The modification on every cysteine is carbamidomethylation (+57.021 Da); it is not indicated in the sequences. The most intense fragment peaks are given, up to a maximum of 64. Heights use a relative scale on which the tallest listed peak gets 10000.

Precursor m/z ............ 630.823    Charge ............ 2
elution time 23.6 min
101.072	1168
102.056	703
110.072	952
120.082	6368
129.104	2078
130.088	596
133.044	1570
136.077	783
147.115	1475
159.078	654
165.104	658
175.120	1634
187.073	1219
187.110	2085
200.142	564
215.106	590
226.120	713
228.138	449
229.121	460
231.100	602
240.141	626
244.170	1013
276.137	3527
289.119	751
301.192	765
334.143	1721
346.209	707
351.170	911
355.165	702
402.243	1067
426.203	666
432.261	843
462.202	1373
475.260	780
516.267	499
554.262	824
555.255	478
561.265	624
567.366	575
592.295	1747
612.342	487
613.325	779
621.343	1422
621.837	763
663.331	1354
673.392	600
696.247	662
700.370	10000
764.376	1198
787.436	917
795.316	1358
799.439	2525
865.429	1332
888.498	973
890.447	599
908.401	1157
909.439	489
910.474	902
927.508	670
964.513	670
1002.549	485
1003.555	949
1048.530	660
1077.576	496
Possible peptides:
1. DAFQVPQEAQK [0.99]
Chemical formula: C55H85N15O19
Bonds covered: 7 of 10
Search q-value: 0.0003
Protein: Utrophin (UTRN, P46939)
Position in protein: 1369-1379
Precursor neutral mass: 1259.631 Da
Peptide ends: one end was not made by the enzyme
Matched peaks:
m/z 700.370: y_6
m/z 120.082: imm. F
m/z 799.439: y_7
m/z 129.104: y_1-H2O
m/z 334.143: b_3
m/z 147.115: y_1
m/z 462.202: b_4
m/z 187.073: b_2
m/z 101.072: imm. Q
m/z 910.474: y_8-NH3
m/z 554.262: internal PQEAQ
m/z 475.260: y_4
m/z 346.209: y_3
m/z 102.056: imm. E
m/z 355.165: internal PQE
m/z 927.508: y_8
m/z 426.203: internal PQEA
m/z 159.078: a_2
m/z 561.265: b_5
m/z 130.088: y_1-NH3

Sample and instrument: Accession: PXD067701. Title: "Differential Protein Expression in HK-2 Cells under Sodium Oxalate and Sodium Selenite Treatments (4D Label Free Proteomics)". Origin (species): Homo sapiens. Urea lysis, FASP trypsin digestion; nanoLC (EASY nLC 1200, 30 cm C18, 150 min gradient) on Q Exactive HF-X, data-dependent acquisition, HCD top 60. The sample: strain: HK-2; material: cells. Digestion was done with trypsin. Fragmentation technique: HCD.